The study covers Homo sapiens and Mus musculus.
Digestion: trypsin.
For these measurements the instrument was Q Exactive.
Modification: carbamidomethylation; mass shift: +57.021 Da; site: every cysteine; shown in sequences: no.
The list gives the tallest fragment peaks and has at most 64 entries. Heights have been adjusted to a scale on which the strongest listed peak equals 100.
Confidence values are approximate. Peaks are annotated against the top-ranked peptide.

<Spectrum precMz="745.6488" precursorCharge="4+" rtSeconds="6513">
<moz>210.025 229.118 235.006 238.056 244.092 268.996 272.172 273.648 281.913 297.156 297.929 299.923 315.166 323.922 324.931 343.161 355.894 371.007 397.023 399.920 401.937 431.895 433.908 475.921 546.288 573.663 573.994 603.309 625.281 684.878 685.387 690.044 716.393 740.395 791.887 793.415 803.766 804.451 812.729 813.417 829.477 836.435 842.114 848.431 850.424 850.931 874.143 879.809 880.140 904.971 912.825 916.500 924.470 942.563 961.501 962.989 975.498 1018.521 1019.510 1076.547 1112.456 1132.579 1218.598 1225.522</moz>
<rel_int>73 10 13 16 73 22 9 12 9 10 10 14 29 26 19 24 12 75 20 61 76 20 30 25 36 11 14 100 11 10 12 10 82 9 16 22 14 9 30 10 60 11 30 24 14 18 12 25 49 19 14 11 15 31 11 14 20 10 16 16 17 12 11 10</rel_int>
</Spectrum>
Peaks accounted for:
  546.29 y6+
  273.65 y6++
  603.31 y7+
  716.39 y8+
  829.48 y9+
  942.56 y10+
  803.77 y23+++
  842.11 y24+++
  879.81 y25+++
  912.83 y26+++
  684.88 y26++++
  244.09 b3+
  343.16 b4+
  1112.46 b11+
  1225.52 b12+
  1019.51 b19++
  1132.58 b21++
  315.17 a4+
  880.14 y25+++ 13C
Putative peptide: GGEVLDSSHDDIKLEKSNILLLGPTGSGK
How sure: fairly confident, 90%
Modified residues: none; Precursor error: +3.4 ppm; Intensity explained: 41%; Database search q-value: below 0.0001; Source protein: ATP-dependent clpX-like chaperone, mitochondrial (CLPX, O76031); Position in protein: 271-299; Observed mass: 2978.566 Da